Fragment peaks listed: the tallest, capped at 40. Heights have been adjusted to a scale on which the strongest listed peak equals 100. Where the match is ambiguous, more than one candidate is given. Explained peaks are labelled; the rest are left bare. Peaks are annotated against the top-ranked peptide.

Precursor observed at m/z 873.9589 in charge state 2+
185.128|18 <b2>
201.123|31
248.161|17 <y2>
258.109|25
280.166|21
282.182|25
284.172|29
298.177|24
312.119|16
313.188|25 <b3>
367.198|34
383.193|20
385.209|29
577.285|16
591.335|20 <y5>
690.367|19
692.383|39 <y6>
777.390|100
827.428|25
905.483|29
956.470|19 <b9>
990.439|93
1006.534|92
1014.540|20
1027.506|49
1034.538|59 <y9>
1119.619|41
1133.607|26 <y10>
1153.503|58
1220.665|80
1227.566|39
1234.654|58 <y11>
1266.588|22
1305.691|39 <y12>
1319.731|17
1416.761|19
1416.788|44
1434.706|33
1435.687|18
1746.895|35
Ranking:
  ALQEATVDQVTTLETK - 0.99
Mods: none | Molecular formula: C74H127N19O29 | Mass error: -0.8 ppm | Backbone bonds with an ion: 10 of 15 | Source protein: Protein SGM1 (SGM1, P47166) | Protein's organism: Saccharomyces cerevisiae | Stretches of unproven order: A1-L2, D8-Q9, T12-E14, T15-K16

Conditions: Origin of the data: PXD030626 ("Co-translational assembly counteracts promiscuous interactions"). The origin of the sample is Saccharomyces cerevisiae. Experimental condition: material: affinity pull-down eluate. Digest: trypsin. Spectrometer: Orbitrap Fusion Lumos. Fragment m/z values are singly charged equivalents where a charge could be assigned, and as recorded otherwise.